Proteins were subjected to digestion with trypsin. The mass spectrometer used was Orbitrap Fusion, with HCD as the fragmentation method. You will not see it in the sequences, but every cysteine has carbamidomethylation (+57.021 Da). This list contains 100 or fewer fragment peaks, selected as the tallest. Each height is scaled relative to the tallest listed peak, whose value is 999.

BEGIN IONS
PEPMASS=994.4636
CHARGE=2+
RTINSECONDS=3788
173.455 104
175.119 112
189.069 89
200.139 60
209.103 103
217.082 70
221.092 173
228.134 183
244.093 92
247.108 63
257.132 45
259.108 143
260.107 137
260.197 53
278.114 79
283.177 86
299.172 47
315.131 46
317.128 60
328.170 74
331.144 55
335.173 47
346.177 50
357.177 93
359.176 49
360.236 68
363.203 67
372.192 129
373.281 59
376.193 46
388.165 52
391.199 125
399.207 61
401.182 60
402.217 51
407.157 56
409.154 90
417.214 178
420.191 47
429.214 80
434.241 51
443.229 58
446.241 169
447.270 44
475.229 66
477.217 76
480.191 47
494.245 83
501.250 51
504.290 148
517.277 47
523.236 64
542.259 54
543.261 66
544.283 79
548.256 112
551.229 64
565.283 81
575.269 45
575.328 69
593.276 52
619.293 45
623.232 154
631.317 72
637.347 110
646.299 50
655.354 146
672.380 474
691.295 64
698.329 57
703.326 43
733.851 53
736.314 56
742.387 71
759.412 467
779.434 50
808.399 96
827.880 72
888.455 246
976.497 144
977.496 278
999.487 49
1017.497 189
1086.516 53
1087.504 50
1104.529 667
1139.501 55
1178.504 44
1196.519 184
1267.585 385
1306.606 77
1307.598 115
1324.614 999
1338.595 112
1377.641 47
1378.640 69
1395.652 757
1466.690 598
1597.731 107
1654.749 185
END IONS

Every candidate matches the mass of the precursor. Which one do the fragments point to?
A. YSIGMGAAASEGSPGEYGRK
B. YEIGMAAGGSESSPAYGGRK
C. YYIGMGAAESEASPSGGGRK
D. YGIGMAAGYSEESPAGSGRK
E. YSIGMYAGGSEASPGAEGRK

It is D, YGIGMAAGYSEESPAGSGRK. Matching b and y ions: 2 for A, 1 for B, 1 for C, 21 for D and 2 for E.

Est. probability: 99%
Assignments:
m/z 360.24: y(3)
m/z 447.27: y(4)
m/z 504.29: y(5)
m/z 575.33: y(6)
m/z 672.38: y(7)
m/z 759.41: y(8)
m/z 888.46: y(9)
m/z 1017.50: y(10)
m/z 1104.53: y(11)
m/z 1267.59: y(12)
m/z 1324.61: y(13)
m/z 1395.65: y(14)
m/z 698.33: y(14)++
m/z 1466.69: y(15)
m/z 733.85: y(15)++
m/z 1597.73: y(16)
m/z 1654.75: y(17)
m/z 827.88: y(17)++
m/z 221.09: b(2)
m/z 391.20: b(4)
m/z 593.28: b(6)
m/z 655.35: y(7)-NH3
m/z 742.39: y(8)-NH3
m/z 999.49: y(10)-H2O
m/z 1086.52: y(11)-H2O
m/z 1087.50: y(11)-NH3
m/z 1306.61: y(13)-H2O
m/z 1307.60: y(13)-NH3
m/z 1377.64: y(14)-H2O
m/z 575.27: b(6)-H2O
m/z 646.30: b(7)-H2O
m/z 703.33: b(8)-H2O
m/z 363.20: a(4)
m/z 565.28: a(6)
m/z 189.07: GM internal
m/z 217.08: SE internal
m/z 228.13: GIG internal
m/z 260.11: GMA internal
m/z 331.14: GMAA internal
m/z 359.18: GIGM internal
m/z 1378.64: y(14)-H2O M+1